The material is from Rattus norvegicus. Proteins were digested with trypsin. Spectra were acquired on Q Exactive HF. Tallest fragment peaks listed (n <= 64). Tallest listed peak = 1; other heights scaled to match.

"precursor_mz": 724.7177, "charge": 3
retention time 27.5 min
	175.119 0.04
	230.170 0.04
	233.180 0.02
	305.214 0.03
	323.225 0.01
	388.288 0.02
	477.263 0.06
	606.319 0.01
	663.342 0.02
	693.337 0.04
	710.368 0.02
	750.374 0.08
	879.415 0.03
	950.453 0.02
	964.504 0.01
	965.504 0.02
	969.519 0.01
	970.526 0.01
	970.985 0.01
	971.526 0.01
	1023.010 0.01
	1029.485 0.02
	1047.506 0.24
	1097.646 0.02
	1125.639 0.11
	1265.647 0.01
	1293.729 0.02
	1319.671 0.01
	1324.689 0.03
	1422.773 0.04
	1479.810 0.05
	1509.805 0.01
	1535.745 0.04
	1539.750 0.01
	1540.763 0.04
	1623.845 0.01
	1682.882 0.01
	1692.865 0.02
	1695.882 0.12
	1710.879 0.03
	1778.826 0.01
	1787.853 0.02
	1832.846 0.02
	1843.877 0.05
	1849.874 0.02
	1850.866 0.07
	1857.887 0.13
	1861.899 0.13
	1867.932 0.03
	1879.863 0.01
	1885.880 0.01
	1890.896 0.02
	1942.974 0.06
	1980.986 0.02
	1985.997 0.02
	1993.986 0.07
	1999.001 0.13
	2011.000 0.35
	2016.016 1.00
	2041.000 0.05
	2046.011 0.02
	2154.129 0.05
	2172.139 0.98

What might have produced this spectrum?
  [TMTpro]-GDSEK[TMTpro]PAESGGSVTSR (confidence 0.99)

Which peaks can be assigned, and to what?
mz,ion
175.12,y1+
305.21,cleaved tag
477.26,b2+
606.32,y6+
663.34,y7+
693.34,b4+
750.37,y8+
879.42,y9+
950.45,y10+
1047.51,y11+
1097.65,a5+
1125.64,b5+
1293.73,b7+
1422.77,b8+
1479.81,y12+
1509.81,b9+
1623.85,b11+
1682.88,a12+
1692.87,b12-H2O+
1695.88,y14+
1710.88,b12+
1980.99,b15-NH3+
2172.14,precursor+